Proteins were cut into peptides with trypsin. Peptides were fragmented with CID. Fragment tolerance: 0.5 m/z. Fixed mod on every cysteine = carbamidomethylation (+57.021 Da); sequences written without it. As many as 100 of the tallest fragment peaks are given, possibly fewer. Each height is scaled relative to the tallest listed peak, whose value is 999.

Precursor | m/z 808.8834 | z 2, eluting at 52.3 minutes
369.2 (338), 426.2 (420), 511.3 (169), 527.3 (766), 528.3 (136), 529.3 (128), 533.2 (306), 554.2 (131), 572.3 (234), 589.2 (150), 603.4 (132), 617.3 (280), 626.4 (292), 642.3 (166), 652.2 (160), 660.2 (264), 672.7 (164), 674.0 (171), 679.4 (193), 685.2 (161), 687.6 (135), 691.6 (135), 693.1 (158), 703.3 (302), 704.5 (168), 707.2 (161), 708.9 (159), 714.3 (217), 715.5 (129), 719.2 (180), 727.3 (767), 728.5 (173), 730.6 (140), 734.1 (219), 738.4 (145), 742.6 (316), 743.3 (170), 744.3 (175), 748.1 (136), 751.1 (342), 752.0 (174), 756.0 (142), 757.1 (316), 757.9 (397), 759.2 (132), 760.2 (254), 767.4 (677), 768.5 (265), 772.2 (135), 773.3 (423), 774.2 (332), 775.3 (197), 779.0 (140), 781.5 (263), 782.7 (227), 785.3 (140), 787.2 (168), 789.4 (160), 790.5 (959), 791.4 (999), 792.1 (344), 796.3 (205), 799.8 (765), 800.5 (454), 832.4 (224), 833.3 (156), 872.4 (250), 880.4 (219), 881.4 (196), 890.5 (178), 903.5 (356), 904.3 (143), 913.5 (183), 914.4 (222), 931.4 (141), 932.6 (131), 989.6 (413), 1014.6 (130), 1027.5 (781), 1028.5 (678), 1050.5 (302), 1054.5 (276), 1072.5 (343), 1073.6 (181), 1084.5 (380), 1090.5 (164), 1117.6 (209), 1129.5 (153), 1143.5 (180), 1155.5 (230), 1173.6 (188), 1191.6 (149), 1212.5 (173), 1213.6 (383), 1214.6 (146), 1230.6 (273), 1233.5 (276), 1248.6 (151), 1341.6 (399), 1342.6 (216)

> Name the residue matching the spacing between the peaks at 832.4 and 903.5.
The residue matching the gap of 71.1 is alanine (A), residue mass 71.0.

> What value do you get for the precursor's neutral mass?
1615.752 Da, i.e. (m/z − 1.00728) × 2.

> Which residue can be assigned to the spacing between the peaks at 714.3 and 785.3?
They sit 71.0 apart, and that matches alanine (A) (residue mass 71.0).

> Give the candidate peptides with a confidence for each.
FQQYFAEAVEEQK
Chance of being right: 0.99

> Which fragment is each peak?
533.2: y4 | 703.3: y6 | 704.5: y6+i | 714.3: b5 | 715.5: b5+i | 785.3: b6 | 799.8: parent-H2O^2 | 832.4: y7 | 903.5: y8 | 904.3: y8+i | 914.4: b7 | 1050.5: y9 | 1084.5: b9 | 1213.6: y10 | 1214.6: y10+i | 1341.6: y11

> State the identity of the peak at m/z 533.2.
The peak at m/z 533.2 is y4: the last 4 residues (EEQK), charge 1+.

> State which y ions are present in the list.
y4, y6, y7, y8, y9, y10 and y11.

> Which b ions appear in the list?
b5, b6, b7 and b9.

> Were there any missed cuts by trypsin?
Zero missed sites.